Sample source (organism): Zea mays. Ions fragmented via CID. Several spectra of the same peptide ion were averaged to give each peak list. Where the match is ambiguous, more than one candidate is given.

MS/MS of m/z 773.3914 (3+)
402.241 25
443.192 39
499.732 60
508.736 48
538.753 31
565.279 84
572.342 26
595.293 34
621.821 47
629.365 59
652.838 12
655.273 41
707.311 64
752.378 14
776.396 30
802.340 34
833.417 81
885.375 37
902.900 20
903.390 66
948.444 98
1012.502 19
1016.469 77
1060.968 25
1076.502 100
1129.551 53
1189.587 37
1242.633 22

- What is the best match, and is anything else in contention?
  HTDPGFFTILLQDGM(ox)GGLQVR
Confidence: very high

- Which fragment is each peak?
  402.241: y3; 443.192: b8-H2O^2+; 499.732: b9-H2O^2+; 508.736: b9^2+; 538.753: y10^2+; 565.279: b10^2+; 572.342: y5; 595.293: y11^2+; 621.821: b11^2+; 629.365: y6; 655.273: b6; 776.396: y7; 802.340: b7; 833.417: y8; 885.375: b8-H2O; 903.390: b8; 948.444: y9; 1012.502: y10-CH4SO; 1016.469: b9; 1076.502: y10; 1129.551: b10; 1189.587: y11; 1242.633: b11